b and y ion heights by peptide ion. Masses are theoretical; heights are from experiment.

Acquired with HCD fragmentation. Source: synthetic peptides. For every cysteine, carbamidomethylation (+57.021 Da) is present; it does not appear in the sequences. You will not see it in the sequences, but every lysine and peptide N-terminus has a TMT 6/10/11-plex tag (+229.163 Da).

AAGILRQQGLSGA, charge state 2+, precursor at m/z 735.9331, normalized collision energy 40
147.076 10 y2
234.108 19 y3
301.207 59 b1
372.244 23 b2
406.271 26 b6++
429.266 41 b3
470.301 9 b7++
534.330 10 b8++
542.350 100 b4
562.841 27 b9++
619.383 16 b10++
655.434 50 b5
662.899 6 b11++
691.409 15 b12++
811.535 8 b6
816.432 6 y8
929.516 10 y9
1099.622 23 y11
1170.659 29 y12

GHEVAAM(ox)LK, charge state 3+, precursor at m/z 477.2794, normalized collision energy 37
212.629 18 b2++
277.150 100 b3++
287.192 7 b1
318.701 5 y3++
326.684 73 b4++
354.220 1 y4++
362.203 72 b5++
376.276 76 y1
397.722 23 b6++
424.251 64 b2
471.239 3 b7++
489.360 73 y2
553.293 82 b3
636.395 14 y3
652.362 23 b4
707.432 10 y4
723.399 16 b5
778.469 7 y5
794.436 8 b6

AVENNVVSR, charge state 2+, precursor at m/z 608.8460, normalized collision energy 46
175.119 71 y1
262.151 18 y2
301.207 55 b1
361.219 11 y3
400.276 51 b2
460.288 10 y4
529.318 45 b3
574.331 8 y5
643.361 79 b4
688.374 24 y6
757.404 100 b5
817.416 11 y7
856.473 14 b6
916.485 12 y8
955.541 2 b7

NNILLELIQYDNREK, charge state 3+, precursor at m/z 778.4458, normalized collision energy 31
344.213 8 b1
376.276 46 y1
388.235 100 y4++
458.256 4 b2
505.318 11 y2
571.340 15 b3
591.309 5 y7++
647.851 6 y8++
684.424 13 b4
704.393 17 y9++
768.915 58 y10++
797.508 5 b5
825.457 12 y11++
881.999 20 y12++
890.489 8 y5
926.551 30 b6
938.541 12 y13++
979.531 11 b14++
995.562 19 y14++
1039.635 19 b7
1152.719 10 b8
1181.611 6 y7
1280.778 7 b9
1558.868 17 b11

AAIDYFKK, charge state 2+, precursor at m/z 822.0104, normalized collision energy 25
301.207 24 b1
372.244 23 b2
376.276 20 y1
485.328 26 b3
522.336 95 y4++
579.850 4 y5++
600.355 91 b4
634.376 15 b7++
671.910 15 y7++
733.534 11 y2
763.419 15 b5
880.602 13 y3
910.487 11 b6
1043.665 100 y4
1158.692 36 y5
1267.745 13 b7
1271.776 11 y6
1342.813 21 y7

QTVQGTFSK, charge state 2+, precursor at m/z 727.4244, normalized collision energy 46
358.229 100 b1
376.276 30 y1
459.276 79 b2
463.308 29 y2
558.345 27 b3
610.376 15 y3
686.403 18 b4
711.424 7 y4
743.425 11 b5
768.445 19 y5
844.473 6 b6
896.504 7 y6
991.541 1 b7
995.572 4 y7
1078.573 1 b8
1096.620 3 y8

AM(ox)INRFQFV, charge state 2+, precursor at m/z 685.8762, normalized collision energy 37
118.086 14 y1
265.155 71 y2
301.207 100 b1
416.239 29 b5++
448.243 29 b2
553.803 29 b7++
561.327 29 b3
675.370 14 b4
810.426 29 y6
923.510 43 y7

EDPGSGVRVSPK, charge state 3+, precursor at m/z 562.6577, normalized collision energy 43
237.168 5 y2++
280.684 1 y3++
359.213 18 b1
376.276 18 y1
473.328 36 y2
474.240 90 b2
486.314 2 y7++
514.272 6 b8++
558.340 2 y9++
560.361 17 y3
571.292 1 b3
606.867 100 y10++
628.314 5 b4
659.429 8 y4
664.380 2 y11++
715.346 5 b5
772.367 15 b6
871.436 3 b7

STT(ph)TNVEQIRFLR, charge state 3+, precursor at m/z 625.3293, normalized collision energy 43
175.119 100 y1
288.203 12 y2
296.190 2 y4++
317.202 20 b1
352.732 4 y5++
416.761 20 y6++
418.250 22 b2
435.271 27 y3
530.817 7 y8++
587.838 6 y9++
591.373 2 y4
638.362 7 y10++
814.355 2 b5
832.515 3 y6
1174.669 2 y9

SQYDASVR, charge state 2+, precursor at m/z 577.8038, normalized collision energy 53
175.119 100 y1
274.187 12 y2
317.202 34 b1
361.219 7 y3
432.257 56 y4
445.261 54 b2
547.283 3 y5
608.324 11 b3
710.347 2 y6
723.351 57 b4
794.388 7 b5
838.405 1 y7
881.420 1 b6

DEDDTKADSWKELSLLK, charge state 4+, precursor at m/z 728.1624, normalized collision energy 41
345.197 46 b1
376.276 100 y1
474.240 21 b2
489.360 59 y2
581.803 15 b6++
589.267 64 b3
602.444 30 y3
617.322 10 b7++
644.934 11 y7++
660.349 12 b11+++
674.835 94 b8++
689.476 58 y4
702.436 4 y12+++
703.363 26 b12+++
704.294 97 b4
718.351 12 b9++
736.119 33 y13+++
737.974 7 y8++
741.058 11 b13+++
770.069 20 b14+++
774.461 13 y14+++
781.490 52 y9++
802.560 33 y5
805.341 9 b5
807.763 8 b15+++
811.391 6 b10++
812.803 3 y15+++
839.003 6 y10++
855.818 6 y16+++
874.522 9 y11++
931.603 24 y6
990.020 2 b11++
1054.541 6 b12++
1111.083 3 b13++
1154.599 2 b14++
1162.599 2 b6
1211.141 1 b15++
1233.636 2 b7
1267.683 1 b16++
1288.860 2 y7
1348.663 7 b8
1561.972 2 y9
1676.999 1 y10

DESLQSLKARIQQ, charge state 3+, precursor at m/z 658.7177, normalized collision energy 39
147.076 28 y1
275.135 10 y2
345.197 85 b1
474.240 59 b2
486.811 6 y6++
543.353 10 y7++
544.320 14 y4
561.272 100 b3
586.869 17 y8++
615.357 24 y5
650.899 13 y9++
674.356 66 b4
680.398 38 b8++
707.441 12 y10++
715.916 24 b9++
750.957 23 y11++
802.414 31 b5
815.478 29 y12++
889.446 20 b6
972.615 10 y6
1002.531 7 b7
1085.699 6 y7
1172.731 15 y8
1300.790 7 y9